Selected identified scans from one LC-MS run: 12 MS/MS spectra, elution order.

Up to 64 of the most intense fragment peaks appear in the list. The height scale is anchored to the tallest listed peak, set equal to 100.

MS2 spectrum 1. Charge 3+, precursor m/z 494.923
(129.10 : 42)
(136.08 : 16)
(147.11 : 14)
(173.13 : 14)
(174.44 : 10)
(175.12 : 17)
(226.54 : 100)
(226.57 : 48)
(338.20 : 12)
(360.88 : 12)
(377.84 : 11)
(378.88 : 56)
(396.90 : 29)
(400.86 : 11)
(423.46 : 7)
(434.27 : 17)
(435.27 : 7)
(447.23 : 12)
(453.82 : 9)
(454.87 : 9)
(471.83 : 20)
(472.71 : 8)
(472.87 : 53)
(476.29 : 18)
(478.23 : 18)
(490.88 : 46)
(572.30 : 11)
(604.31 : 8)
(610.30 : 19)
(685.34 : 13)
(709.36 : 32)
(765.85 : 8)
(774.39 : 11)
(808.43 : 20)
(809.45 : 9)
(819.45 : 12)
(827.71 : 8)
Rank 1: LSSSGDKVVYTNGR
Posterior probability: 0.90
Close rivals: nothing close
Modifications: none
Monoisotopic mass: 1481.7474 Da
Bond coverage: 6 of 13
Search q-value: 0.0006
Order not shown by the fragments: S2-K7, T11-G13
Peak annotations: 175.12 (y1) | 447.23 (y4) | 610.30 (y5) | 709.36 (y6) | 808.43 (y7) | 685.34 (y13++) | 774.39 (b8) | 173.13 (a2) | 478.23 (int. VYTN) | 136.08 (immonium Y)

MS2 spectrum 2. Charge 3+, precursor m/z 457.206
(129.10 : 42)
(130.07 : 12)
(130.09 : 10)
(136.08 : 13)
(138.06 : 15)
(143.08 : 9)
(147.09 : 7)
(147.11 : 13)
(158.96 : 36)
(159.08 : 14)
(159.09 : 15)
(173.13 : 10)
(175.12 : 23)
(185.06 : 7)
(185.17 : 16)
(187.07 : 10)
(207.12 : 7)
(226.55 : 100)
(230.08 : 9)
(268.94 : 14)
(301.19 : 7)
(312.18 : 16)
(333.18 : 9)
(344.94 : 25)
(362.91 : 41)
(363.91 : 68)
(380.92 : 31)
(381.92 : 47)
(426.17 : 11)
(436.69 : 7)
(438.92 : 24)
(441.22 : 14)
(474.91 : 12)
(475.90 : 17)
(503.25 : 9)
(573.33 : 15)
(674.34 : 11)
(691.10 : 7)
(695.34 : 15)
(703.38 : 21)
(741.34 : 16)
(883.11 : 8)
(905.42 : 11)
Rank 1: DNVHYGGWEHR
Posterior probability: 0.90
Close rivals: nothing close
Modifications: none
Monoisotopic mass: 1368.5959 Da
Bond coverage: 5 of 10
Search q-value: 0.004
Order not shown by the fragments: D1-N2, V3-Y5, G6-W8
Peak annotations: 175.12 (y1) | 312.18 (y2) | 441.22 (y3) | 741.34 (y6) | 230.08 (b2) | 136.08 (immonium Y) | 159.09 (immonium W)

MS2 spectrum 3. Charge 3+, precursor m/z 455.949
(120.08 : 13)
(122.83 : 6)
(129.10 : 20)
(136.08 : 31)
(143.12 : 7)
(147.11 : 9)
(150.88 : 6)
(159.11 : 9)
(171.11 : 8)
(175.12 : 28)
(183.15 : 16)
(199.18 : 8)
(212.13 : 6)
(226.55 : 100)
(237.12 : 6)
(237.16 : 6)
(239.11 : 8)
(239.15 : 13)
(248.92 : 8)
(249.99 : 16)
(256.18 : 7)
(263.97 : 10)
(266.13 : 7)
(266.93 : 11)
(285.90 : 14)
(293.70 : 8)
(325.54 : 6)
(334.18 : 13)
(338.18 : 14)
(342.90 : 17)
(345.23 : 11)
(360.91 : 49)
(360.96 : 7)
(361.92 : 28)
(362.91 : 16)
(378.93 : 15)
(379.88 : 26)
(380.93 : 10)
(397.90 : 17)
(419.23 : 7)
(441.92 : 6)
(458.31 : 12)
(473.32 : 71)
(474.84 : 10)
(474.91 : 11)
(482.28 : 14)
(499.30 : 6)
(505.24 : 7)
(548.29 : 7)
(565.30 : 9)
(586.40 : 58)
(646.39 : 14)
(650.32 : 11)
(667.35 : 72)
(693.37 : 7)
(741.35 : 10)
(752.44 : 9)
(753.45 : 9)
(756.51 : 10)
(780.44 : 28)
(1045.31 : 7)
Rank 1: VRPEQGLLGLRK
Posterior probability: 0.99
Close rivals: nothing close
Modifications: none
Monoisotopic mass: 1364.8252 Da
Bond coverage: 7 of 11
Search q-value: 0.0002
Order not shown by the fragments: V1-R2, P3-E4, G9-R11
Peak annotations: 147.11 (y1) | 473.32 (y4) | 237.16 (y4++) | 586.40 (y5) | 293.70 (y5++) | 756.51 (y7) | 256.18 (b2) | 482.28 (b4) | 667.35 (b6) | 334.18 (b6++) | 780.44 (b7) | 129.10 (y1-H2O) | 239.15 (b2-NH3) | 120.08 (b2-NH3++) | 650.32 (b6-NH3)

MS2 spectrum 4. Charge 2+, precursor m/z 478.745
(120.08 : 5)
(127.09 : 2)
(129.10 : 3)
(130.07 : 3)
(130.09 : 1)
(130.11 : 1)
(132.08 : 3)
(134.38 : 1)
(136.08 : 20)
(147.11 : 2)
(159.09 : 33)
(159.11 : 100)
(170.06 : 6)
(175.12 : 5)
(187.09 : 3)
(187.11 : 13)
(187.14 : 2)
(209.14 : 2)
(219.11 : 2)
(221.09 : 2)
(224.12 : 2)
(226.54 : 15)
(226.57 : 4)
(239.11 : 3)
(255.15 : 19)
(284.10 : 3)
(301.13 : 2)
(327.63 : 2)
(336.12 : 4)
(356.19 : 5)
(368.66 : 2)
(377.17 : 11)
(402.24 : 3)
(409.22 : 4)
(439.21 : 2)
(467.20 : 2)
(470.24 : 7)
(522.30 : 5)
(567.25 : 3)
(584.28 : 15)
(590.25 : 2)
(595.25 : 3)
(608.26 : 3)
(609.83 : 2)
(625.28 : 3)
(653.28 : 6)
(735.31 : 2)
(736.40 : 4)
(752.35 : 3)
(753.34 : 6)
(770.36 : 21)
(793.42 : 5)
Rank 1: YGDVIYAR
Posterior probability: 0.90
Close rivals: nothing close
Modifications: none
Monoisotopic mass: 955.4763 Da
Bond coverage: 6 of 7
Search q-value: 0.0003
Order not shown by the fragments: Y6-A7
Peak annotations: 175.12 (y1) | 409.22 (y3) | 522.30 (y4) | 736.40 (y6) | 793.42 (y7) | 221.09 (b2) | 336.12 (b3) | 470.24 (parent-NH3++) | 136.08 (immonium Y)

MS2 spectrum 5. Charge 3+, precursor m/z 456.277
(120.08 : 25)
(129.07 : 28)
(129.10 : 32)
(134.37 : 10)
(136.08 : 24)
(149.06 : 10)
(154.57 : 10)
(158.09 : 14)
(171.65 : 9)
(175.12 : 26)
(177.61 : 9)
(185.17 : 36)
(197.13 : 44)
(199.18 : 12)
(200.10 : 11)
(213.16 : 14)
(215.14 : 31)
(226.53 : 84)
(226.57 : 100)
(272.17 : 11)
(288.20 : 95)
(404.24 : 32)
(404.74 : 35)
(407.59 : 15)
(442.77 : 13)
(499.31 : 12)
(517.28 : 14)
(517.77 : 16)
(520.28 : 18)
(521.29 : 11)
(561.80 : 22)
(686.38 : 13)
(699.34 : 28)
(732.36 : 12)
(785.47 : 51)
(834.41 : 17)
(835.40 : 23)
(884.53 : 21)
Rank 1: GAQLLVGGTRLPGK
Posterior probability: 0.90
Close rivals: nothing close
Modifications: none
Monoisotopic mass: 1365.8092 Da
Bond coverage: 4 of 13
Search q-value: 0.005
Order not shown by the fragments: G1-A2, Q3-L4, G7-K14
Peak annotations: 785.47 (y8) | 884.53 (y9) | 442.77 (y9++) | 499.31 (y10++) | 129.07 (b2) | 129.10 (y1-H2O)

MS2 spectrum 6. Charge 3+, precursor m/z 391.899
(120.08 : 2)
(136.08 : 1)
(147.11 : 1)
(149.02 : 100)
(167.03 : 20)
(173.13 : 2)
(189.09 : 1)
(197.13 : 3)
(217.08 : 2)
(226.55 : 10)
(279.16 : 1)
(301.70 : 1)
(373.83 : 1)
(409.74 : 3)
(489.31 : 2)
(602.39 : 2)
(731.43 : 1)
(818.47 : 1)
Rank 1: ELLSELSVRK
Posterior probability: 0.90
Close rivals: nothing close
Modifications: none
Monoisotopic mass: 1172.6765 Da
Bond coverage: 5 of 9
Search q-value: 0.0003
Order not shown by the fragments: E1-L3, S7-R9
Peak annotations: 147.11 (y1) | 489.31 (y4) | 602.39 (y5) | 301.70 (y5++) | 731.43 (y6) | 818.47 (y7) | 409.74 (y7++)

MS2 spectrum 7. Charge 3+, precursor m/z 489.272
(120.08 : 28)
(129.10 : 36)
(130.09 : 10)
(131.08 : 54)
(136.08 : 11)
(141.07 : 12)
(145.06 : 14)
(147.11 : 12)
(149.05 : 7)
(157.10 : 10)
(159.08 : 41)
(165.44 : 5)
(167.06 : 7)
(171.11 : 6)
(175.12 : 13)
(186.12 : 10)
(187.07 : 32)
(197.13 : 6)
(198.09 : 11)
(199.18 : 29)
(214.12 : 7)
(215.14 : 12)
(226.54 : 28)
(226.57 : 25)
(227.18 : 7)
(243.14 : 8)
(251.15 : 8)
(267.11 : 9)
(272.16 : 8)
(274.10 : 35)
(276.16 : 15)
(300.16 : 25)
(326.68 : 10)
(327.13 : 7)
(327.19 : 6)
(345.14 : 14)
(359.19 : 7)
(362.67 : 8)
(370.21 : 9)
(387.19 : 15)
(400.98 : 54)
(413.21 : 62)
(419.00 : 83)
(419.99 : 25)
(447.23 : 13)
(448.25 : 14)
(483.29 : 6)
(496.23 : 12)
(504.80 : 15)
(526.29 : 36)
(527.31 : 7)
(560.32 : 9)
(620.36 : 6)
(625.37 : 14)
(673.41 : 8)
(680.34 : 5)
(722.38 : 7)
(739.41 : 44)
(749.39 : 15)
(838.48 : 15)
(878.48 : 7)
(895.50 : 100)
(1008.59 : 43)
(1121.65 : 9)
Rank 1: ASGEIIGVNVIHEK
Posterior probability: 0.99
Close rivals: nothing close
Modifications: none
Monoisotopic mass: 1464.7936 Da
Bond coverage: 11 of 13
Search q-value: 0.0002
Order not shown by the fragments: A1-S2, G3-E4
Peak annotations: 147.11 (y1) | 276.16 (y2) | 413.21 (y3) | 526.29 (y4) | 625.37 (y5) | 739.41 (y6) | 370.21 (y6++) | 838.48 (y7) | 895.50 (y8) | 448.25 (y8++) | 1008.59 (y9) | 504.80 (y9++) | 159.08 (b2) | 345.14 (b4) | 129.10 (y1-H2O) | 130.09 (y1-NH3) | 722.38 (y6-NH3) | 878.48 (y8-NH3) | 141.07 (b2-H2O) | 198.09 (b3-H2O) | 327.13 (b4-H2O) | 131.08 (a2) | 145.06 (int. SG) | 157.10 (int. GV) | 171.11 (int. IG) | 186.12 (int. VN-CO) | 187.07 (int. GE) | 199.18 (int. II-CO) | 214.12 (int. VN) | 215.14 (int. EI-CO) | 227.18 (int. II) | 243.14 (int. EI) | 251.15 (int. IH) | 267.11 (int. HE) | 274.10 (int. SGE) | 300.16 (int. GEI) | 387.19 (int. SGEI)

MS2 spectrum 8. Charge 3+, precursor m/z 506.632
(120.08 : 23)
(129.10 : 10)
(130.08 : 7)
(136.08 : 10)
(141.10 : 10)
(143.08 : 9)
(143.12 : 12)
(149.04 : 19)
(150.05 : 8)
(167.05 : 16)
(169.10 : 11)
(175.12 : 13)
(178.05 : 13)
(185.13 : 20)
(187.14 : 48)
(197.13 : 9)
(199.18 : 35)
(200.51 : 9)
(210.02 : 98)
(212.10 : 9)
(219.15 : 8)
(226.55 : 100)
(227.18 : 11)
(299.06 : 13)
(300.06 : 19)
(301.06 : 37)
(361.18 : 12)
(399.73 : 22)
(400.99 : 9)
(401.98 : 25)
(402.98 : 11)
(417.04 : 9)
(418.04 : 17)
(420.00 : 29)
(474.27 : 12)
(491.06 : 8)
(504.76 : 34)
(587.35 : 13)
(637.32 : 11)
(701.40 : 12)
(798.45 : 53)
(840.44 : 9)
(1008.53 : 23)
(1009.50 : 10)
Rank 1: LILAVPASLSHGPSR
Posterior probability: 0.90
Close rivals: nothing close
Modifications: none
Monoisotopic mass: 1516.8726 Da
Bond coverage: 4 of 14
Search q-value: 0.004
Order not shown by the fragments: L3-V5, P6-A7, S8-S14
Peak annotations: 175.12 (y1) | 840.44 (y8) | 1008.53 (y10) | 504.76 (y10++) | 227.18 (b2) | 199.18 (a2)
Probably co-isolated: TIPNLLADR (2+, m/z 506.79): 361.18 (y3) | 474.27 (y4) | 587.35 (y5) | 798.45 (y7)

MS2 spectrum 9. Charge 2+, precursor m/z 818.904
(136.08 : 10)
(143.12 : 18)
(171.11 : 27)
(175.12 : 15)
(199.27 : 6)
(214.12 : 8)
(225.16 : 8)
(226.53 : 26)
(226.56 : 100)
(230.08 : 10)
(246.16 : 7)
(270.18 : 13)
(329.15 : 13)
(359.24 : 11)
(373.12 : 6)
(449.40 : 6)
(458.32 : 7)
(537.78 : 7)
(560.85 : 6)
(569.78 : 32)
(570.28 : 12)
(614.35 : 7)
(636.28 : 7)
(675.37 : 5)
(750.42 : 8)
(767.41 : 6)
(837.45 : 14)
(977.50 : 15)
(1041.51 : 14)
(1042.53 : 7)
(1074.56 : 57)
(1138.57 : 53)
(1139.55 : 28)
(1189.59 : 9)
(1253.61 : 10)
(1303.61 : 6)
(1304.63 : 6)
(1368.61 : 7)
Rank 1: GLVNDPGM[Oxidation]SYEVLAR
Posterior probability: 0.99
Close rivals: nothing close
Modifications: oxidation on M8
Monoisotopic mass: 1635.7927 Da
Bond coverage: 11 of 14
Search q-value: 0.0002
Order not shown by the fragments: G1-L2, G7-M8, Y10-E11
Peak annotations: 175.12 (y1) | 246.16 (y2) | 359.24 (y3) | 458.32 (y4) | 750.42 (y6) | 837.45 (y7) | 1041.51 (y9) | 1138.57 (y10) | 569.78 (y10++) | 1253.61 (y11) | 171.11 (b2) | 270.18 (b3) | 977.50 (y9-CH4SO) | 1074.56 (y10-CH4SO) | 1189.59 (y11-CH4SO) | 143.12 (a2) | 329.15 (int. VND) | 136.08 (immonium Y)

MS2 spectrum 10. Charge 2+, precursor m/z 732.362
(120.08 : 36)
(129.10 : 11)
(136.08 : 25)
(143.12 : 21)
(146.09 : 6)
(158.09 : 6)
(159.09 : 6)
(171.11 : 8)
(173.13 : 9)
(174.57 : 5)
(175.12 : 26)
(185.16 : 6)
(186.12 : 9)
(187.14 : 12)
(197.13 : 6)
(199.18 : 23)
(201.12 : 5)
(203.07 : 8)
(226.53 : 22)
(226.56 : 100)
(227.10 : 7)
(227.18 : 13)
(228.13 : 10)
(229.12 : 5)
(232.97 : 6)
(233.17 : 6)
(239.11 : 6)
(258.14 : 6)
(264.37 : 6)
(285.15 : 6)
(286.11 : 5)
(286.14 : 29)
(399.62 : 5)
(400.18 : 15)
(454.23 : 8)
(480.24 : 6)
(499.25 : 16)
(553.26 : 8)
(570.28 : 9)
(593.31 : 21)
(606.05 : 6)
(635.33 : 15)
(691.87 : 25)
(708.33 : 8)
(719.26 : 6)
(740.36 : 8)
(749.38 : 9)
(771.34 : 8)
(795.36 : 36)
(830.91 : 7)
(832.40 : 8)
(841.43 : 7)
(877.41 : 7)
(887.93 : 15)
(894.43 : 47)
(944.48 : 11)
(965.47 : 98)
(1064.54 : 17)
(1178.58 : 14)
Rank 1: DGLNVAVSDLSSMR
Posterior probability: 0.99
Close rivals: nothing close
Modifications: none
Monoisotopic mass: 1462.7086 Da
Bond coverage: 8 of 13
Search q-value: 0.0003
Order not shown by the fragments: D1-L3, L10-M13
Peak annotations: 175.12 (y1) | 593.31 (y5) | 708.33 (y6) | 795.36 (y7) | 894.43 (y8) | 965.47 (y9) | 1064.54 (y10) | 1178.58 (y11) | 286.14 (b3) | 400.18 (b4) | 499.25 (b5) | 570.28 (b6) | 158.09 (y1-NH3) | 877.41 (y8-NH3) | 553.26 (b6-NH3) | 258.14 (a3) | 143.12 (int. GL-CO) | 171.11 (int. GL) | 173.13 (int. LS-CO) | 201.12 (int. LS) | 203.07 (int. SD) | 228.13 (int. LN) | 229.12 (int. DL) | 285.15 (int. GLN)

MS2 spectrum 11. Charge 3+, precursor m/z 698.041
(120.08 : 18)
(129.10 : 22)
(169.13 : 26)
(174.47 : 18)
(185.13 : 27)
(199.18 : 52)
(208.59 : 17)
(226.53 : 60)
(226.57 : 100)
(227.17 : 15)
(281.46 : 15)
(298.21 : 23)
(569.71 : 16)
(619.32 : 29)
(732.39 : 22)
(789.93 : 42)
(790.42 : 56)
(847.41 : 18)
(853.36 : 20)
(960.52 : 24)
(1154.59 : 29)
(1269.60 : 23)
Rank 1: LLESAPVIDGHIDLPEFAR
Posterior probability: 0.90
Close rivals: nothing close
Modifications: none
Monoisotopic mass: 2091.1001 Da
Bond coverage: 6 of 18
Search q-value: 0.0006
Order not shown by the fragments: E3-A5, P6-D9, G10-H11, I12-D13, P15-R19
Peak annotations: 619.32 (y5) | 732.39 (y6) | 960.52 (y8) | 1154.59 (y10) | 789.93 (y14++) | 227.17 (b2) | 199.18 (a2) | 120.08 (immonium F)

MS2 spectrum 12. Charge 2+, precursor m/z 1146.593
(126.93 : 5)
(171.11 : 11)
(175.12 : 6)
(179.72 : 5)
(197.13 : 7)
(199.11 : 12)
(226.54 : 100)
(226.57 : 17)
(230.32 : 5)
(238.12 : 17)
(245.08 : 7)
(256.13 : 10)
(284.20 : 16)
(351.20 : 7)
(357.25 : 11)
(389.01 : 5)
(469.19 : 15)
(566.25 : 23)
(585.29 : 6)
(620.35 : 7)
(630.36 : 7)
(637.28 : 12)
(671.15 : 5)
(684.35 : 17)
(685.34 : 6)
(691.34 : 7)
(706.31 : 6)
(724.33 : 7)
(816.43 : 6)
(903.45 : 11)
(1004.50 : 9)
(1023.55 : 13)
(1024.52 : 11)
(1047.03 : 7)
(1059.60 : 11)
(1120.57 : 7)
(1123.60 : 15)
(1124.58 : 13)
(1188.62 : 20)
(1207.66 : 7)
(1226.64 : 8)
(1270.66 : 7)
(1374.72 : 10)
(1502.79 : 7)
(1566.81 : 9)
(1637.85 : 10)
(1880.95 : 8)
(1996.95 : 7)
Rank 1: VAILDDYQSVALTSADWSPLK
Posterior probability: 0.99
Close rivals: nothing close
Modifications: none
Monoisotopic mass: 2291.1685 Da
Bond coverage: 10 of 20
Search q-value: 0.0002
Order not shown by the fragments: V1-A2, L4-Y7, S9-V10, A11-L12, A15-D16, W17-S18, P19-K21
Peak annotations: 357.25 (y3) | 630.36 (y5) | 816.43 (y7) | 903.45 (y8) | 1004.50 (y9) | 1188.62 (y11) | 1374.72 (y13) | 1502.79 (y14) | 171.11 (b2) | 284.20 (b3) | 1270.66 (b12-H2O)

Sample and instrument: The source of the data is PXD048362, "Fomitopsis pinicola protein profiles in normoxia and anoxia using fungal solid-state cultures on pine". The sample is from Fomitopsis pinicola. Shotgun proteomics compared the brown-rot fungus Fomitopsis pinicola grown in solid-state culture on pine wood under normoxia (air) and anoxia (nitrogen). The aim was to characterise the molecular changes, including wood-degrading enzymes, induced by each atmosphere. Enzyme: trypsin. Instrument | Orbitrap Exploris 480.